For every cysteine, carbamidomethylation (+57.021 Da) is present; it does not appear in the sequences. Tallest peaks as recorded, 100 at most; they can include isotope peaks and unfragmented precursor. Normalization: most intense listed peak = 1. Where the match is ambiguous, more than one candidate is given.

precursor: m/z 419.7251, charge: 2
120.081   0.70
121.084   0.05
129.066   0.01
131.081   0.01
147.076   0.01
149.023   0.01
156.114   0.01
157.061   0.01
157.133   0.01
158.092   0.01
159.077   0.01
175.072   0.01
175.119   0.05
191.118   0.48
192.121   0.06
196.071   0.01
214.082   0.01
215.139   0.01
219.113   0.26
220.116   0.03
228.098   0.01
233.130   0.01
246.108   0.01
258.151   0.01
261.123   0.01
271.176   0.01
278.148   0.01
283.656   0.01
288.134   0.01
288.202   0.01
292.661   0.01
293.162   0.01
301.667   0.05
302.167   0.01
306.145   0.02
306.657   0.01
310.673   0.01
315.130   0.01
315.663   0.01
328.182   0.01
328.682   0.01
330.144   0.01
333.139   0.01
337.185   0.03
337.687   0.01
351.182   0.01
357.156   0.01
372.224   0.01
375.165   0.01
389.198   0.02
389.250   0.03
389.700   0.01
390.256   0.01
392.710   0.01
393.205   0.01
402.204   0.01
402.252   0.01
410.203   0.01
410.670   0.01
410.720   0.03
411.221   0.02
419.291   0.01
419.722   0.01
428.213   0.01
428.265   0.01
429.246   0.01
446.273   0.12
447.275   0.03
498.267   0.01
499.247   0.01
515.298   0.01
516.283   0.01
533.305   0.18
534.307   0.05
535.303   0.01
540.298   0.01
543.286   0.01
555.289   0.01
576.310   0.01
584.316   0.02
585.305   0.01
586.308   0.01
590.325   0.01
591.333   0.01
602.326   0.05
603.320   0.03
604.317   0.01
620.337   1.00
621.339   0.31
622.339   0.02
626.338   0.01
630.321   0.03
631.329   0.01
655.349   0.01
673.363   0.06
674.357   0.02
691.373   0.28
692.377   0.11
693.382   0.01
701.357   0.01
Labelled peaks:
  120.081 Imm-F
  121.084 Imm-F+i
  131.081 int(AS-CO)
  147.076 int(SS-CO)
  157.061 int(SS-H2O)
  158.092 y1-NH3
  159.077 int(AS)
  175.072 int(SS)
  175.119 y1
  191.118 a2
  192.121 a2+i
  215.139 int(TL)
  219.113 b2
  220.116 b2+i
  228.098 int(ASS-H2O)
  246.108 int(ASS)
  258.151 y5-H2O²⁺
  271.176 y2-NH3
  278.148 a3
  288.134 b3-H2O
  288.202 y2
  301.667 y6-H2O²⁺
  302.167 y6-H2O²⁺+i
  306.145 b3
  310.673 y6²⁺
  333.139 int(SSGT)
  337.185 y7-H2O²⁺
  337.687 y7-H2O²⁺+i
  372.224 y3-NH3
  375.165 b4-H2O
  389.250 y3
  390.256 y3+i
  410.720 parent-H2O²⁺
  411.221 parent-H2O²⁺+i
  419.722 parent²⁺
  428.265 y4-H2O
  429.246 y4-NH3
  446.273 y4
  447.275 y4+i
  515.298 y5-H2O
  516.283 y5-NH3
  533.305 y5
  534.307 y5+i
  602.326 y6-H2O
  620.337 y6
  621.339 y6+i
  622.339 y6+2i
  673.363 y7-H2O
  691.373 y7
  692.377 y7+i
  693.382 y7+2i
Suggested sequence: FASSGTLR
Probability: 0.99
Molecular formula: C36H59N11O12 | Theoretical neutral mass: 837.4345 Da | Mass error: +1.4 ppm | Share of listed intensity explained: 93% | Organism: Homo sapiens

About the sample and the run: The sample is from Homo sapiens. Digestion was done with trypsin. The spectra were recorded with HCD fragmentation.